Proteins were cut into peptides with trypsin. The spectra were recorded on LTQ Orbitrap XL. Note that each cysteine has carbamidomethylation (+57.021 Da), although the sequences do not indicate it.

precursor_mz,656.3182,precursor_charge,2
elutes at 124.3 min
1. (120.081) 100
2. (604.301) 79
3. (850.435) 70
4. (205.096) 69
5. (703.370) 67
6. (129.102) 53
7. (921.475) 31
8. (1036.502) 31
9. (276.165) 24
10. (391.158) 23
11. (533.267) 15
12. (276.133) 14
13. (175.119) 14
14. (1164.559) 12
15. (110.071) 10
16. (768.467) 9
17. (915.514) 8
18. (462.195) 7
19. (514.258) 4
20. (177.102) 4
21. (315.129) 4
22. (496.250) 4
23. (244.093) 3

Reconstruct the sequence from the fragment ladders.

Precursor m/z 656.3182 at 2+ works out to 1310.622 Da neutral mass.

Start at 19.018 (water plus a proton) and follow the y series from the C-terminus:
y1 175.119: +156.101 = R
y2 276.165: +101.046 = T
y4 533.267: +257.102 = a gap that could be A + W, or C(+57.02) + P, or E + Q
y5 604.301: +71.034 = A
y6 703.370: +99.069 = V
y7 850.435: +147.065 = F
y8 921.475: +71.040 = A
y9 1036.502: +115.027 = D
y(n) 1164.559: +128.057 = a gap that could be Q, or A + G
Delta mass, final y ion to intact peptide (MH+): 147.07 = F

From the N-terminus, the b series, with one proton (1.007) as its origin:
b2 205.096: +204.089 = a gap that could be F + G
b3 276.133: +71.037 = A
b4 391.158: +115.025 = D
b5 462.195: +71.037 = A

Joining the ladders at b 205.096 and y 1164.559: 57.02 = G

Reading, N- to C-terminus: FGADAFVA<257.102>TR (unresolved stretches are given as masses).

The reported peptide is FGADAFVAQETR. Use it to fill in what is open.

257.102: QE, 257.101 by calculation
The whole peptide comes to 1310.626 Da, against 1310.622 measured.

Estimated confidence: 99%
Peak labels:
imm. F 120.081
y1+ 175.119
a2+ 177.102
b2+ 205.096
int GAD 244.093
b3+ 276.133
y2+ 276.165
int GADA 315.129
b4+ 391.158
b5+ 462.195
y4+ 533.267
y5+ 604.301
y6+ 703.370
y7+ 850.435
y8+ 921.475
y9+ 1036.502
y11+ 1164.559